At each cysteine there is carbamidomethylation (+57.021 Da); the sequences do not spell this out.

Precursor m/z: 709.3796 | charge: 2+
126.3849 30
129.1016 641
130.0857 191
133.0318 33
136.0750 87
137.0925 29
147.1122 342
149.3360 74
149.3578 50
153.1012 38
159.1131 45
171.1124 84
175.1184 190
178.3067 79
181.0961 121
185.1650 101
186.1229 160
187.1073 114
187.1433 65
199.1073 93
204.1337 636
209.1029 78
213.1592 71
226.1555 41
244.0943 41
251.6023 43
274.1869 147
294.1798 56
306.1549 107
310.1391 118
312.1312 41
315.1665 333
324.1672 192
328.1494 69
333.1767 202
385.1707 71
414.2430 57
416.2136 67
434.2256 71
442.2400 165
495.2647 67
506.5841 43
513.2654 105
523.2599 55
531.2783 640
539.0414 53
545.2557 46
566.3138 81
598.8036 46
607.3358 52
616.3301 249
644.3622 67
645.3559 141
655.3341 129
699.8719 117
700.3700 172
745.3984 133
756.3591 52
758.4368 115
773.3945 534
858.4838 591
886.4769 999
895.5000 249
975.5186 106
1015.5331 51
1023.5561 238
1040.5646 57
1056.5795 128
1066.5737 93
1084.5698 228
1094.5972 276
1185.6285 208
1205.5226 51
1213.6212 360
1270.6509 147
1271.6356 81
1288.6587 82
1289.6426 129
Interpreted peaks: 175.1184 -> y1 | 274.1869 -> y2 | 645.3559 -> y5 | 758.4368 -> y6 | 895.5000 -> y7 | 1023.5561 -> y8 | 1094.5972 -> y9 | 616.3301 -> y10^2 | 187.1073 -> b2 | 324.1672 -> b3 | 523.2599 -> b5 | 773.3945 -> b7 | 886.4769 -> b8 | 1015.5331 -> b9 | 306.1549 -> b3-H2O | 159.1131 -> a2 | 495.2647 -> a5 | 700.3700 -> parent-H2O^2
Putative peptide: SVHAQHLIEEVR (prob. 99%)
Error: -1.9 ppm; Matched intensity: 32%; Cleavages seen: 10 of 11; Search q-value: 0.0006; Precursor neutral mass: 1416.745 Da; Residues whose order the peaks leave open: S1-V2

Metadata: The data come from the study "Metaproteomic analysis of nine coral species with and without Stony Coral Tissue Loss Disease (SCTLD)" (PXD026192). Conditions of this sample: organism: Dichocoenia stokesii; material: coral nubbin (tissue with skeleton). Proteolysis: trypsin. Recorded on Orbitrap Fusion Lumos.